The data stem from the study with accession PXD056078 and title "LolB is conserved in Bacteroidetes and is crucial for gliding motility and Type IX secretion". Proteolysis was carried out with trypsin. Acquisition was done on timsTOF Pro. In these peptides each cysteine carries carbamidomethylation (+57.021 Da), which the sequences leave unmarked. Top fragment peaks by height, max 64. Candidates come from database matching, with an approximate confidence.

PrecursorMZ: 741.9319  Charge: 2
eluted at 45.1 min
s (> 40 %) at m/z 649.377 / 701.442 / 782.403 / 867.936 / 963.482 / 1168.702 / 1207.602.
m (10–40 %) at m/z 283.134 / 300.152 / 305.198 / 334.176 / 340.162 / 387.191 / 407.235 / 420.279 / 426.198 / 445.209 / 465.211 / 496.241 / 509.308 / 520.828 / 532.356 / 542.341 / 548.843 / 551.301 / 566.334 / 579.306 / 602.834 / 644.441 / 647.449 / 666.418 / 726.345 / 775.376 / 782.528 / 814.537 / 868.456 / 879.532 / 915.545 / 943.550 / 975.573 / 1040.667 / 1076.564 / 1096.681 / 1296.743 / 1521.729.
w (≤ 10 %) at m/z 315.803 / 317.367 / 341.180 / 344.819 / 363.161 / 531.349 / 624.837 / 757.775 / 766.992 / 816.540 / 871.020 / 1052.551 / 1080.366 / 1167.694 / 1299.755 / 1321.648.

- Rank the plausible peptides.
  SVEAGPQLGILLSAK
Certainty: 0.99

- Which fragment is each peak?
  701.442,y7
782.403,b8
1096.681,y11
644.441,y6
509.308,int PQLGI
548.843,y11 2+
426.198,b5-H2O
814.537,y8
1296.743,y13
387.191,b4
531.349,y5
1167.694,y12